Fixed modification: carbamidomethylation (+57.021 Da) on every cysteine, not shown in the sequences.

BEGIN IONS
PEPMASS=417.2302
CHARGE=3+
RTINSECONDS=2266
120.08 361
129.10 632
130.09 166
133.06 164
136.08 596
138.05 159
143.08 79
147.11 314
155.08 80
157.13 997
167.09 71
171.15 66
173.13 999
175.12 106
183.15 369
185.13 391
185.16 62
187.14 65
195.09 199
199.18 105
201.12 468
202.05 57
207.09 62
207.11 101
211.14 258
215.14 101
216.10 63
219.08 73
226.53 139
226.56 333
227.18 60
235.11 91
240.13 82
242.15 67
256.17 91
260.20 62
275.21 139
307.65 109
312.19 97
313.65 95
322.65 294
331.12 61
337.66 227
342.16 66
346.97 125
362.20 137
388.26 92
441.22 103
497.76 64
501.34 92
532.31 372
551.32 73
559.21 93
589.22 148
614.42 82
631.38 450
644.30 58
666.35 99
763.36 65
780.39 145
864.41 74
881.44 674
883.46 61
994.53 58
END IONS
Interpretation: LAAITNDFEKK
Confidence in the match: firm, 99%
Calculated monoisotopic mass: 1248.6714 Da
Error: -2.1 ppm
Intensity explained: 37%
Backbone bonds with an ion: 8 of 10
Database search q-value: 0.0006
Protein match: Diguanylate cyclase (CBS1_02115, A0ABX5QQ98)
Location: 532-542
Taxon: Fervidobacterium changbaicum
Precursor neutral mass: 1248.669 Da
Peaks accounted for:
| m/z | ion |
|---|---|
| 157.13 | a2+ |
| 881.44 | y7+ |
| 129.10 | y1-H2O+ |
| 185.13 | b2+ |
| 120.08 | immonium F |
| 147.11 | y1+ |
| 130.09 | y1-NH3+ |
| 780.39 | y6+ |
| 275.21 | y2+ |
| 441.22 | y7++ |
| 666.35 | y5+ |
| 256.17 | b3+ |
| 864.41 | y7-NH3+ |
| 551.32 | y4+ |
| 763.36 | y6-NH3+ |
| 497.76 | y8++ |
| 331.12 | internal-TND |
| 994.53 | y8+ |

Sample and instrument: The specimen is from Fervidobacterium changbaicum. The sample: strain: CBS-1; genome: CP026721. The digest was prepared with trypsin. MS instrument: Orbitrap Exploris 480.